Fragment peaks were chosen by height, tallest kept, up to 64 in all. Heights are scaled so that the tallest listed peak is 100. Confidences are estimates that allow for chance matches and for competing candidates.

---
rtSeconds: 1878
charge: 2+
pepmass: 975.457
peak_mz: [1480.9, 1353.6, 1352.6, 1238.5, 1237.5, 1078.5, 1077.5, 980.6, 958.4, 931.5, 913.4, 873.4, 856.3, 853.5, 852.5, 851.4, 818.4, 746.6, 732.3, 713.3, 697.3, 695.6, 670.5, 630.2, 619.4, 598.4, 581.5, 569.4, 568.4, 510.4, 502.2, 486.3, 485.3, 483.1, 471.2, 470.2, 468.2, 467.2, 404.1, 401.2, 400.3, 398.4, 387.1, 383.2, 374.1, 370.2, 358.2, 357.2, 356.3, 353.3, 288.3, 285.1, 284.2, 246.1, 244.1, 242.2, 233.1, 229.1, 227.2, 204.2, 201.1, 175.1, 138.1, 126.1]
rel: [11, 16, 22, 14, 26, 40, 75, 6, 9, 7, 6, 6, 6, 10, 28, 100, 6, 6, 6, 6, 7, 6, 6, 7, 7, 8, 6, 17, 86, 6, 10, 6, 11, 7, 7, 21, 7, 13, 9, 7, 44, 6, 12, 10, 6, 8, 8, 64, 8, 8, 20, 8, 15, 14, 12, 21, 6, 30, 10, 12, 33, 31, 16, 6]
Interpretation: DLQLQDC[+57.0215]PEPGEPAPQR (confident)
Chemical formula: C81H128N24O30S
Calculated mass: 1948.8949 Da
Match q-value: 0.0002
Precursor neutral mass: 1948.899 Da
Fragment matches: 175.1 -> y1 | 400.3 -> y3 | 568.4 -> y5 | 697.3 -> y6 | 851.4 -> y8 | 980.6 -> y9 | 1077.5 -> y10 | 1237.5 -> y11 | 619.4 -> y11²⁺ | 1352.6 -> y12 | 229.1 -> b2 | 357.2 -> b3 | 470.2 -> b4 | 598.4 -> b5 | 713.3 -> b6 | 873.4 -> b7 | 383.2 -> y3-NH3 | 856.3 -> b7-NH3 | 201.1 -> a2 | 358.2 -> b3 M+1 | 401.2 -> y3 M+1 | 569.4 -> y5 M+1 | 852.5 -> y8 M+1 | 1078.5 -> y10 M+1 | 1238.5 -> y11 M+1 | 1353.6 -> y12 M+1

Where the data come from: The sample material stems from Sus scrofa domesticus. Sample conditions: strain: Yorkshire; material: seminal plasma extracellular vesicles; extract: ultracentrifugation-isolated vesicles, urea lysis, FASP trypsin digest. Proteolytic enzyme: trypsin. Instrument = Orbitrap Fusion; fragmentation = HCD. Fragment tolerance: 0.5 m/z.